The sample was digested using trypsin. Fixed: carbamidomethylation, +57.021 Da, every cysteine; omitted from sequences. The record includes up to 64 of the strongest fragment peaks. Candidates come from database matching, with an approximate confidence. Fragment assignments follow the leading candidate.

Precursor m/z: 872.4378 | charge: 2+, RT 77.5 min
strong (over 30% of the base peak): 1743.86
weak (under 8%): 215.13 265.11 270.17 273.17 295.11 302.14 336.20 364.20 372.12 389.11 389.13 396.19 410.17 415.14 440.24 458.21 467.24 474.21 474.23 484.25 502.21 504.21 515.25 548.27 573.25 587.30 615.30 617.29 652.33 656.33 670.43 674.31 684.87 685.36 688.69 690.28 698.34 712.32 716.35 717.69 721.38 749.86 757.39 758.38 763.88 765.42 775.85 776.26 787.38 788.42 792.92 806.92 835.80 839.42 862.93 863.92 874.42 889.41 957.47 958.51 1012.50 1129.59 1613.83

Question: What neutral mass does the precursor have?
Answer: Multiplying (m/z − 1.00728) by 2 gives a neutral mass of 1742.861 Da.

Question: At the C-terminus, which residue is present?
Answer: Arginine [R].

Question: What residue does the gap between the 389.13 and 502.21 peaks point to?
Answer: The observed gap, 113.08, agrees with the residue mass of leucine or isoleucine (L/I), 113.08.

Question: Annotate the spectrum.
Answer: 515.25 [y4] | 757.39 [y6] | 1129.59 [y10] | 758.38 [y13^2+] | 806.92 [y14^2+] | 389.13 [b3] | 502.21 [b4] | 615.30 [b5] | 716.35 [b6] | 787.38 [b7] | 698.34 [b6-H2O] | 587.30 [a5] | 863.92 [prec-NH3^2+] | 1743.86 [prec]

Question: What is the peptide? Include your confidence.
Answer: {"MPCLITALSELNEPR": "99%"}

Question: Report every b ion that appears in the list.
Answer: b3, b4, b5, b6 and b7.

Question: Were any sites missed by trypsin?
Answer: Zero missed sites.

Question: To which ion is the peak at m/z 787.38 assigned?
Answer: m/z 787.38 is labelled b7, which refers to the first 7 residues (MPCLITA), charge 1+.